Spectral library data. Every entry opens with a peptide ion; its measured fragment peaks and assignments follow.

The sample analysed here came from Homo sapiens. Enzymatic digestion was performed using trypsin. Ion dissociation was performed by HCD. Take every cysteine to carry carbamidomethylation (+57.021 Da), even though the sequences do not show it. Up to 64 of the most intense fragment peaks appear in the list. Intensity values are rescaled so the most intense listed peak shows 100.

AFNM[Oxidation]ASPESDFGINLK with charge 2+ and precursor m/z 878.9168
-----
[120.081, 86] <immonium F>
[129.102, 47] <y_1-H2O>
[130.086, 22] <y_1-NH3>
[136.076, 38]
[147.113, 43] <y_1>
[159.092, 14]
[173.128, 12]
[175.119, 39]
[183.149, 12]
[191.118, 14] <a_2>
[199.181, 22]
[201.123, 16]
[211.144, 14]
[212.103, 13]
[215.139, 12]
[219.113, 14] <b_2>
[242.150, 12]
[244.165, 21]
[248.103, 17]
[262.085, 27]
[274.187, 12]
[322.154, 11]
[333.121, 13] <internal NM[Oxidation]A>
[333.155, 24] <b_3>
[341.219, 44] <internal INL>
[350.150, 21]
[374.240, 23] <y_3>
[413.205, 19]
[428.288, 14]
[451.197, 12]
[480.189, 17] <b_4>
[544.347, 13] <y_5>
[549.301, 15]
[561.300, 17]
[574.269, 14]
[614.291, 12]
[622.805, 49]
[691.421, 15]
[814.405, 100]
[819.945, 23]
[847.426, 12]
[855.463, 32]
[855.968, 36]
[856.445, 18]
[860.442, 17]
[861.417, 17]
[868.456, 14]
[868.936, 15]
[869.418, 19]
[876.970, 15]
[893.474, 11] <y_8>
[921.463, 15]
[932.460, 13]
[984.499, 18]
[985.505, 27]
[1008.995, 11]
[1022.513, 19] <y_9>
[1093.550, 15]
[1113.602, 13]
[1119.568, 85] <y_10>
[1194.595, 17]
[1206.595, 45] <y_11>
[1244.603, 21]
[1277.636, 24] <y_12>
-----
Confidence: 99%

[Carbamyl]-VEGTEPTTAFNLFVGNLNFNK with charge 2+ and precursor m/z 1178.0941
-----
[120.081, 40] <immonium F>
[129.102, 21] <y_1-H2O>
[130.086, 11] <y_1-NH3>
[136.076, 16]
[143.081, 24] <b_1>
[147.113, 22] <y_1>
[171.113, 12] <internal PT-CO>
[175.119, 17]
[181.097, 11] <internal PT-H2O>
[187.071, 12] <internal EG>
[199.107, 11] <internal PT>
[200.102, 12]
[213.087, 19] <internal TE-H2O>
[226.118, 22]
[231.097, 33] <internal TE>
[252.098, 14]
[261.155, 31] <y_2>
[270.108, 44] <internal EGT-H2O>
[272.124, 26] <b_2>
[276.133, 12]
[282.145, 16]
[288.118, 17] <internal EGT>
[329.146, 33] <b_3>
[353.182, 12]
[369.177, 15]
[371.195, 13] <internal PTTA>
[381.139, 17]
[399.151, 38]
[408.224, 24] <y_3>
[412.182, 72] <b_4-H2O>
[417.161, 23] <internal EGTE>
[430.194, 16] <b_4>
[522.268, 35] <y_4>
[541.223, 37] <b_5-H2O>
[632.306, 12] <internal PTTAFN>
[635.357, 16] <y_5>
[706.357, 21]
[745.389, 18]
[749.395, 16] <y_6>
[769.335, 12]
[787.350, 11]
[789.392, 11] <y_7-NH3>
[806.415, 100] <y_7>
[849.320, 15]
[867.326, 12]
[876.460, 51]
[898.970, 26] <y_16²⁺>
[905.484, 52] <y_8>
[975.530, 37]
[1052.553, 56] <y_9>
[1074.597, 20]
[1165.632, 19] <y_10>
[1279.680, 27] <y_11>
[1281.731, 25]
[1302.713, 18]
[1303.686, 17]
[1373.747, 38]
[1426.748, 40] <y_12>
[1486.830, 20]
[1497.783, 23] <y_13>
[1588.774, 12] <b_15-H2O>
[1598.837, 13] <y_14>
[1796.929, 54] <y_16>
[1799.896, 10]
-----
Confidence: 85%

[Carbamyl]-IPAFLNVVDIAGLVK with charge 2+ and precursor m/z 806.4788
-----
[120.081, 21] <immonium F>
[129.102, 17] <a_1>
[130.086, 7] <y_1-NH3>
[133.086, 5]
[136.075, 5]
[141.102, 25] <internal PA-CO>
[143.118, 4] <internal GL-CO>
[147.113, 16] <y_1>
[157.097, 4] <b_1>
[169.097, 68] <internal PA>
[171.113, 3] <internal GL>
[183.149, 4]
[186.123, 3] <internal NV-CO>
[211.143, 4]
[214.118, 3] <internal NV>
[219.112, 3] <internal AF>
[233.165, 7] <internal FL-CO>
[242.150, 3] <internal IAG>
[246.181, 14] <y_2>
[254.149, 13] <b_2>
[261.160, 4] <internal FL>
[282.180, 5]
[288.171, 4]
[308.161, 3]
[316.165, 71] <internal PAF>
[325.186, 13] <b_3>
[359.264, 3] <y_3>
[375.202, 6] <internal FLN>
[385.185, 4]
[401.254, 21]
[416.286, 19] <y_4>
[429.249, 24] <internal PAFL>
[470.257, 3]
[472.254, 5] <b_4>
[487.323, 15] <y_5>
[498.270, 8]
[526.265, 18]
[543.291, 16] <internal PAFLN>
[569.326, 5]
[597.341, 3]
[600.407, 16] <y_6>
[611.420, 3]
[614.364, 4]
[625.335, 9]
[642.361, 19] <internal PAFLNV>
[715.434, 21] <y_7>
[719.919, 3] <y_14-NH3²⁺>
[728.430, 64] <y_14²⁺>
[741.427, 4]
[782.443, 4]
[784.974, 5]
[785.472, 5]
[804.593, 100]
[814.501, 54] <y_8>
[856.456, 7]
[913.570, 22] <y_9>
[969.543, 4]
[1010.593, 3] <y_10-NH3>
[1027.613, 52] <y_10>
[1097.598, 5]
[1140.697, 28] <y_11>
[1287.766, 21] <y_12>
[1358.808, 9] <y_13>
[1455.862, 3] <y_14>
-----
Confidence: 85%